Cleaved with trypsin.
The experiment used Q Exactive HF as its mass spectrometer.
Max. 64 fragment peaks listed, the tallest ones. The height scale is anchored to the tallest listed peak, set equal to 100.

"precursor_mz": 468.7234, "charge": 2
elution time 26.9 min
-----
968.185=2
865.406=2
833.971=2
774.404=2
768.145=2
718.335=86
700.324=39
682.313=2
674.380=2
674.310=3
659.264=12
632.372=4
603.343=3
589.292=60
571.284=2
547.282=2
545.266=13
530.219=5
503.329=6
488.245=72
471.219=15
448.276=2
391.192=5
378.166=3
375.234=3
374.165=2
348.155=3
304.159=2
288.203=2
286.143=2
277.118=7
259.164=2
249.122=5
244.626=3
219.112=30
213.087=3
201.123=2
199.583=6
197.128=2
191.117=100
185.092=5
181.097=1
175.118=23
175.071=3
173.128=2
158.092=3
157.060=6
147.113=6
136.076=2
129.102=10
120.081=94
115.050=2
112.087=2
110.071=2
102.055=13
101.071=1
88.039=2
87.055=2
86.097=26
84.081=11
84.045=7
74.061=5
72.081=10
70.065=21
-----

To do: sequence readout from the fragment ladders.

The precursor ion at m/z 468.7234 carries charge 2+, so its neutral mass is 935.432 Da.

y series, C-terminal residue first, counted from water plus a proton (19.018):
y1 175.118: +156.100 = R
y2 304.159: +129.041 = E
y3 391.192: +87.033 = S
y4 488.245: +97.053 = P
y5 589.292: +101.047 = T
y6 718.335: +129.043 = E
y7 865.406: +147.071 = F
The last y ion falls 71.03 short of MH+, which corresponds to A

b ions: N-terminus first, starting mass one proton (1.007):
b2 219.112: +218.105 = possibly A + F (order not shown)
b3 348.155: +129.043 = E

Peptide match AFETPSER; calc. mass 935.435 Da.

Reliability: high
Fragment ions: imm(P) (70.065), imm(T) (74.061), imm(E-18) (84.045), imm(E) (102.055), imm(R-17) (112.087), imm(F) (120.081), y1-17 (158.092), y1 (175.118), PS internal (185.092), a2 (191.117), b2 (219.112), y4^2 (244.626), FE-28 internal (249.122), FE internal (277.118), y5-18^2 (286.143), y2 (304.159), b3 (348.155), y3-17 (374.165), FET internal (378.166), y3 (391.192), y4-17 (471.219), y4 (488.245), y5-18 (571.284), y5 (589.292), y6-18 (700.324), y6 (718.335), y7 (865.406)
Likely interfering peptide: ERDEELESLRK (3+, m/z 468.57): y1 (147.113), y4 (503.329), b4 (530.219), y5 (632.372), b5 (659.264)